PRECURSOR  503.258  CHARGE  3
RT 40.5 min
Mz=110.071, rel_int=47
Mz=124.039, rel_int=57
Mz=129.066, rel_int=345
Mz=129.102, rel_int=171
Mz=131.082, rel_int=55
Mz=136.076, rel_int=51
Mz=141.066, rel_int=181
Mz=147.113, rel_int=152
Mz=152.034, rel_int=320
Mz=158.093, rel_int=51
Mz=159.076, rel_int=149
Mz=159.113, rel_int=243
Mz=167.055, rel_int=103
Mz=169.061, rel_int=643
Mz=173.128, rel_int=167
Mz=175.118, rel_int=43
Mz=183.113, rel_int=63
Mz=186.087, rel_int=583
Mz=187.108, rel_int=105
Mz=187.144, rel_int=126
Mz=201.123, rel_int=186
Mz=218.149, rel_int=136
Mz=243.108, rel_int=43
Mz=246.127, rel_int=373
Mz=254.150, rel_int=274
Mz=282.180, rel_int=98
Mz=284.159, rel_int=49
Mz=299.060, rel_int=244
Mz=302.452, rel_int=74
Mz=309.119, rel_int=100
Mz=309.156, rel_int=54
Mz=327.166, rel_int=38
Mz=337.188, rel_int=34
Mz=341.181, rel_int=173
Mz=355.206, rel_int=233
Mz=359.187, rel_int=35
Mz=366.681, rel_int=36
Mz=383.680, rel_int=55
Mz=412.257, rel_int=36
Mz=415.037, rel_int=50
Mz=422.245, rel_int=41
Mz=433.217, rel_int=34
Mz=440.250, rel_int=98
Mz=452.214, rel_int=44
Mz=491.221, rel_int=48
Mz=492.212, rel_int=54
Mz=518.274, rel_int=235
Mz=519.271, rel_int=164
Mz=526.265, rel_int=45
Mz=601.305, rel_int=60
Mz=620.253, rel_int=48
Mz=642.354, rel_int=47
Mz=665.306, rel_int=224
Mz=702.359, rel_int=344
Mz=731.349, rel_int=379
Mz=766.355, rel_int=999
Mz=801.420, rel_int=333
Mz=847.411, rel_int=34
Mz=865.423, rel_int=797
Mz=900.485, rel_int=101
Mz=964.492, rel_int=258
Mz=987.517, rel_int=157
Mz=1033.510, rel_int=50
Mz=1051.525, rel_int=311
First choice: GQGTLSVVTM[+15.9949]YHAK, near certain, 99%
Elemental formula: C65H106N18O21S; Monoisotopic mass: 1506.7501 Da; Intensity explained: 63%; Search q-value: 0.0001; Observed mass: 1506.752 Da; Stretches of unproven order: G1-Q2, T4-L5
Fragment ions: 147.11 y1+ +K, 218.15 y2+ +A, 355.21 y3+ +H, 518.27 y4+ +Y, 665.31 y5+ +M[+15.9949], 766.36 y6+ +T, 383.68 y6++, 865.42 y7+ +V, 433.22 y7++, 964.49 y8+ +V, 1051.53 y9+ +S, 526.27 y9++, 186.09 b2+ +GQ, 243.11 b3+ +G, 129.10 y1-H2O+, 201.12 y2-NH3+, 601.31 y5-CH4SO+, 702.36 y6-CH4SO+, 801.42 y7-CH4SO+, 847.41 y7-H2O+, 1033.51 y9-H2O+, 169.06 b2-NH3+, 158.09 a2+, 131.08 internal GT-CO, 141.07 internal GT-H2O, 159.08 internal GT, 159.11 internal SV-CO, 187.11 internal SV, 110.07 Imm-H, 136.08 Imm-Y

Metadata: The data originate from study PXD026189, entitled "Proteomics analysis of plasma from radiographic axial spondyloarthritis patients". The sample under study is from Homo sapiens. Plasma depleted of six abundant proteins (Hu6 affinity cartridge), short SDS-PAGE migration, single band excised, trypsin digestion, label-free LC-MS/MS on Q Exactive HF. Sample details: material: depleted plasma; treatment: adalimumab; clinical group: axial spondyloarthritis, non-responder. Proteolytic enzyme: trypsin. The instrument in this experiment was Q Exactive HF.